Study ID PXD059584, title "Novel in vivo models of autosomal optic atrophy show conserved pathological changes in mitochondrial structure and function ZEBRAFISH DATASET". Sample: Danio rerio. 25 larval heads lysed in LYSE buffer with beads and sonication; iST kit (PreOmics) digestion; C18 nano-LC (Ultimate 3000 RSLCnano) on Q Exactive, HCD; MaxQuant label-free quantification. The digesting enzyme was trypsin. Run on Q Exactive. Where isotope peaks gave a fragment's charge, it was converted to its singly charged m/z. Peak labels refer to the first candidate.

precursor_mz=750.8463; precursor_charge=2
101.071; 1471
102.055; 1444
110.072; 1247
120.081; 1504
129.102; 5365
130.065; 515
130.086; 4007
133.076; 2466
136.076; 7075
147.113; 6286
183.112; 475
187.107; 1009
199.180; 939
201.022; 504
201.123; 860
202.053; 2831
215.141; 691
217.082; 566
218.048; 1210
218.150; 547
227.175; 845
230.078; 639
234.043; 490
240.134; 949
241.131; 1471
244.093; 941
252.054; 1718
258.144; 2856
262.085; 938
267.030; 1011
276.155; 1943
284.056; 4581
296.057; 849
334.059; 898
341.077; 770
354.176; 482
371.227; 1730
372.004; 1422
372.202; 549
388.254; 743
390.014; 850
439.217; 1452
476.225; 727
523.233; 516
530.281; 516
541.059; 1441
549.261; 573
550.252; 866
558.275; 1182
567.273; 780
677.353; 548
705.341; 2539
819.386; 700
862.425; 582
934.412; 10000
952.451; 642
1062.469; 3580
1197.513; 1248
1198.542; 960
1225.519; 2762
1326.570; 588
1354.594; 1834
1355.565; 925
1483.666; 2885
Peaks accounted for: [(147.113, "y1 +K"), (276.155, "y2 +E"), (439.217, "y3 +Y"), (567.273, "y4 +Q"), (372.202, "b3 +TRN"), (558.275, "b4 +W"), (705.341, "b5 +F"), (819.386, "b6 +N"), (934.412, "b7 +D"), (1062.469, "b8 +Q"), (1225.519, "b9 +Y"), (1354.594, "b10 +E"), (129.102, "y1-H2O"), (130.086, "y1-NH3"), (258.144, "y2-H2O"), (549.261, "y4-H2O"), (550.252, "y4-NH3"), (241.131, "b2-NH3"), (523.233, "b8-NH3++"), (530.281, "a4"), (677.353, "a5"), (230.078, "int ND"), (244.093, "int DQ"), (101.071, "imm Q"), (102.055, "imm E"), (120.081, "imm F"), (136.076, "imm Y")]
Interpretation: TRNWFNDQYEK
Confidence: 99%
Molecular formula: C67H93N19O21 | Theoretical neutral mass: 1499.6793 Da | Intensity explained: 60% | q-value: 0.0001